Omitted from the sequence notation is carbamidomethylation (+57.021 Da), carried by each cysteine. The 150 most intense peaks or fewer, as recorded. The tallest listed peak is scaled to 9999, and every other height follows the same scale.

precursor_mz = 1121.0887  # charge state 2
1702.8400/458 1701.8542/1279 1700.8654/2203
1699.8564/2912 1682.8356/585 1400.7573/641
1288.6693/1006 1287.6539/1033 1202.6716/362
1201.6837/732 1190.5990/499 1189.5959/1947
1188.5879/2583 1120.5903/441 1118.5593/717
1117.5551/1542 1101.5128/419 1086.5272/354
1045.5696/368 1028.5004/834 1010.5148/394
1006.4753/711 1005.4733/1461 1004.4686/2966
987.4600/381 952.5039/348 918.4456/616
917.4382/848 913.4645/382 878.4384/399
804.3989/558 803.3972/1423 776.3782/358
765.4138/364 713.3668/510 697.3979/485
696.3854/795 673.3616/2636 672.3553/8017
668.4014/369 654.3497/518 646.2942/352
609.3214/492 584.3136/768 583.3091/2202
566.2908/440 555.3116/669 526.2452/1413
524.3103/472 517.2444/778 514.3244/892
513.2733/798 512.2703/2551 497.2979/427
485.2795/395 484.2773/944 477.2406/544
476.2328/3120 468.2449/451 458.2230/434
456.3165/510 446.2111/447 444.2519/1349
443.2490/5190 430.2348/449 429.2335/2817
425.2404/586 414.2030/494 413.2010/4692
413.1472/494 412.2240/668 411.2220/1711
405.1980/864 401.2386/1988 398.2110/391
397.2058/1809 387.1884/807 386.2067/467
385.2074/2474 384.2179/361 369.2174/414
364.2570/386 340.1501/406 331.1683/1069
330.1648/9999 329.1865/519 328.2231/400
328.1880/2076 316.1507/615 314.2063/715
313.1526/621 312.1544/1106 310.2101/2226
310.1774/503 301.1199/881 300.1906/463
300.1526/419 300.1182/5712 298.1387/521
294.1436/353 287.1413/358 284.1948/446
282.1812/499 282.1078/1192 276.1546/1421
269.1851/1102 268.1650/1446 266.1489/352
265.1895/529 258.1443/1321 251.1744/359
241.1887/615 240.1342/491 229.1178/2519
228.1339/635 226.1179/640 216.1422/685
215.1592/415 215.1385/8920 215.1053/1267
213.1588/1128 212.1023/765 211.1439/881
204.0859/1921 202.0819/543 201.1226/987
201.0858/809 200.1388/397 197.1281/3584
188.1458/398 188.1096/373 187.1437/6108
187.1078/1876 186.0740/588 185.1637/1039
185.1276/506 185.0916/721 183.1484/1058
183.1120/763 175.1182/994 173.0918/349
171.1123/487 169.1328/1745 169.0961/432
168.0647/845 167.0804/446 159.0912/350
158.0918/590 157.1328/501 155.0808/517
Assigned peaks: 276.1546 = y2 | 405.1980 = y3 | 476.2328 = y4 | 672.3553 = y6 | 803.3972 = y7 | 917.4382 = y8 | 1004.4686 = y9 | 1117.5551 = y10 | 1188.5879 = y11 | 1287.6539 = y12 | 1699.8564 = y16 | 215.1385 = b2 | 328.2231 = b3 | 443.2490 = b4 | 258.1443 = y2-H2O | 387.1884 = y3-H2O | 458.2230 = y4-H2O | 654.3497 = y6-H2O | 1682.8356 = y16-NH3 | 197.1281 = b2-H2O | 310.2101 = b3-H2O | 425.2404 = b4-H2O | 524.3103 = b5-H2O | 187.1437 = a2 | 268.1650 = internal-PVA | 282.1078 = internal-PSD-H2O | 284.1948 = internal-LVA | 298.1387 = internal-SDL-H2O | 300.1182 = internal-PSD | 300.1526 = internal-VAE | 312.1544 = internal-DVP | 316.1507 = internal-SDL | 328.1880 = internal-LDV | 330.1648 = internal-TLD | 397.2058 = internal-PVAE | 413.2010 = internal-PSDL | 429.2335 = internal-TLDV | 512.2703 = internal-PSDLV | 583.3091 = internal-PSDLVA | 188.1458 = a2 iso1 | 216.1422 = b2 iso1 | 301.1199 = internal-PSD iso1 | 331.1683 = internal-TLD iso1 | 398.2110 = internal-PVAE iso1 | 414.2030 = internal-PSDL iso1 | 430.2348 = internal-TLDV iso1 | 444.2519 = b4 iso1 | 477.2406 = y4 iso1 | 513.2733 = internal-PSDLV iso1 | 584.3136 = internal-PSDLVA iso1 | 673.3616 = y6 iso1 | 804.3989 = y7 iso1 | 918.4456 = y8 iso1 | 1005.4733 = y9 iso1 | 1006.4753 = y9 iso2 | 1118.5593 = y10 iso1 | 1189.5959 = y11 iso1 | 1190.5990 = y11 iso2 | 1700.8654 = y16 iso1 | 1701.8542 = y16 iso2
Proposed peptides:
1) ITLDVPSDLVALSNMPVAEEK [very strong, 99%]
Modifications: none; Share of listed intensity explained: 65%; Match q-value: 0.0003; Observed mass: 2240.163 Da

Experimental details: Digestion was done with trypsin. Fragmentation method: HCD.